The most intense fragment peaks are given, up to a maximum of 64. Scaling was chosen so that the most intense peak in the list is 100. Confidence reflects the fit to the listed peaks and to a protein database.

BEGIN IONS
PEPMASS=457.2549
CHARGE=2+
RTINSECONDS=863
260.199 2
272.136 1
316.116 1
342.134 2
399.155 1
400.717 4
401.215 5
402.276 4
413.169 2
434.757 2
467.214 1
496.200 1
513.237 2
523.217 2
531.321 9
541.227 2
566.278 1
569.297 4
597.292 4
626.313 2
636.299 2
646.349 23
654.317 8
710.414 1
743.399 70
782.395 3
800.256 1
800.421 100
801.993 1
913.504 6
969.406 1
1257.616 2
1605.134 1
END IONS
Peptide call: IGPDEAALK
Probability: 0.99
Error: +3.9 ppm
Share of listed intensity explained: 88%
Cleavages seen: 6 of 8
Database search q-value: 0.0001
Peaks accounted for: y2 = 260.199; int(DEA) = 316.116; int(PDE) = 342.134; int(GPDE) = 399.155; y8++ = 400.717; y4 = 402.276; int(PDEA) = 413.169; y5 = 531.321; int(PDEAAL) = 597.292; b7-H2O = 636.299; y6 = 646.349; b7 = 654.317; y7 = 743.399; y8 = 800.421; precursor = 913.504

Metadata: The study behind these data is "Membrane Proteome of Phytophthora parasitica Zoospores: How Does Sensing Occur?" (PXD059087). The sample was taken from Phytophthora nicotianae. Protease for the digest: trypsin. The spectra were recorded on timsTOF Pro.